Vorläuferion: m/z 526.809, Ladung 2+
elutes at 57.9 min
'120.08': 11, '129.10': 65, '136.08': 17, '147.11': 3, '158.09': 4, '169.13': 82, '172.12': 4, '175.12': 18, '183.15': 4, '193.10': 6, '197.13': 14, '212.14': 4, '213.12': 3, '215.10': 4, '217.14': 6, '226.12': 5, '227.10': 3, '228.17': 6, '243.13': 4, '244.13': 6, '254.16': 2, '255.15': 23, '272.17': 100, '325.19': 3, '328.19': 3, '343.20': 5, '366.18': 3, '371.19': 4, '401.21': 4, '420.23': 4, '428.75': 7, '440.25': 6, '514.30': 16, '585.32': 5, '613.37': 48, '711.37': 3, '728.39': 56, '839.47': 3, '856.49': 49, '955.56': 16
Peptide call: PVKDVLEPR [0.99]
Molecular formula: C47H81N13O14 | Bond coverage: 8 of 8 | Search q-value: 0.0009 | Specificity: one end was not made by the enzyme | Order taken from the database: none
Labelled peaks: y1-NH3 at 158.09 | a2 at 169.13 | y1 at 175.12 | b2 at 197.13 | internal-DV at 215.10 | internal-EP at 227.10 | internal-VK at 228.17 | internal-LE at 243.13 | internal-KD at 244.13 | y2-H2O at 254.16 | y2-NH3 at 255.15 | y2 at 272.17 | internal-DVL at 328.19 | internal-VKD at 343.20 | y3 at 401.21 | y7-NH3^2 at 420.23 | y7^2 at 428.75 | b4 at 440.25 | y4 at 514.30 | y5 at 613.37 | y6-NH3 at 711.37 | y6 at 728.39 | y7-NH3 at 839.47 | y7 at 856.49 | y8 at 955.56

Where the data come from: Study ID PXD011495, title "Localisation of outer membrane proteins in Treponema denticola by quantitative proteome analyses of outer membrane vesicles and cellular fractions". Origin (species): Treponema denticola ATCC 35405. Recorded for this sample: strain: ATCC 35405. enzyme=trypsin. Mass spectrometer: Q Exactive. Fragmentation method: HCD.